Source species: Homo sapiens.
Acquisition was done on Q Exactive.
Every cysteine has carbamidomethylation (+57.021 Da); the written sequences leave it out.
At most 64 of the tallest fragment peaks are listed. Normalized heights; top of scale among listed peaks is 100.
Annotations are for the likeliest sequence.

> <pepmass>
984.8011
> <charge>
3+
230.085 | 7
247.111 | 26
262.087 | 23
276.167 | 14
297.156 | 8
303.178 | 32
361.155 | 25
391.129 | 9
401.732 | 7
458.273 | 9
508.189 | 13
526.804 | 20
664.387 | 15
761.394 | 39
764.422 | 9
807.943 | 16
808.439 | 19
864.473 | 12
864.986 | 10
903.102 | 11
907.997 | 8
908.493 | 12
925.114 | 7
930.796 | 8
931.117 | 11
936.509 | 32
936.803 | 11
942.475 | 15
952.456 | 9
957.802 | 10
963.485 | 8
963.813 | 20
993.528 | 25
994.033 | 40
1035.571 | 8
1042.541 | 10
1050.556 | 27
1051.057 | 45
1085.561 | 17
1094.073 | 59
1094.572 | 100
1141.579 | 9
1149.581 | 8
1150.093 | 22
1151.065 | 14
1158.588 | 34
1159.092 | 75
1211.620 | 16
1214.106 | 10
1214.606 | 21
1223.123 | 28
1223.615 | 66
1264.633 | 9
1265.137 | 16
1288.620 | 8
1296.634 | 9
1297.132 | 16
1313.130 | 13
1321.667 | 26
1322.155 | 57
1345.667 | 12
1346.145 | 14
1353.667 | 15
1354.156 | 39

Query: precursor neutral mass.
Subtract 1.00728 from the m/z and multiply the result by 3: 2951.381 Da.

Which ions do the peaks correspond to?
247.111 is b2; 297.156 is b3-CH4SO; 303.178 is y2; 361.155 is b3; 391.129 is int NM(+15.99)E; 401.732 is y6²⁺; 458.273 is y7²⁺; 508.189 is b4; 526.804 is y8²⁺; 664.387 is y10²⁺; 764.422 is y12²⁺; 807.943 is y13²⁺; 808.439 is y13²⁺ iso1; 864.473 is y14²⁺; 864.986 is y14²⁺ iso1; 907.997 is y15²⁺; 908.493 is y15²⁺ iso1; 936.509 is y16²⁺; 963.485 is prec-CH4SO³⁺; 963.813 is prec-CH4SO³⁺ iso1; 993.528 is y17²⁺; 994.033 is y17²⁺ iso1; 1035.571 is y8-NH3; 1050.556 is y18²⁺; 1051.057 is y18²⁺ iso1; 1085.561 is y19-NH3²⁺; 1094.073 is y19²⁺; 1094.572 is y19²⁺ iso1; 1149.581 is y20-H2O²⁺; 1150.093 is y20-NH3²⁺; 1158.588 is y20²⁺; 1159.092 is y20²⁺ iso1; 1214.106 is y21-H2O²⁺; 1214.606 is y21-NH3²⁺; 1223.123 is y21²⁺; 1223.615 is y21²⁺ iso1; 1264.633 is y22-CH4SO²⁺; 1265.137 is y22-CH4SO²⁺ iso1; 1296.634 is y22²⁺; 1297.132 is y22²⁺ iso1; 1321.667 is y23-CH4SO²⁺; 1322.155 is y23-CH4SO²⁺ iso1; 1353.667 is y23²⁺; 1354.156 is y23²⁺ iso1

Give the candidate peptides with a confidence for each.
VM(+15.99)NM(+15.99)EESNNGSLSAEFKHLTLREQR
Certainty: very strong
Alternative assignments: n/a

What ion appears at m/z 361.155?
The signal at m/z 361.155 is annotated b3: the first 3 residues (VMN), charge 1+.

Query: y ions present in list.
y2, y6, y7, y8, y10, y12, y13, y14, y15, y16, y17, y18, y19, y20, y21, y22 and y23.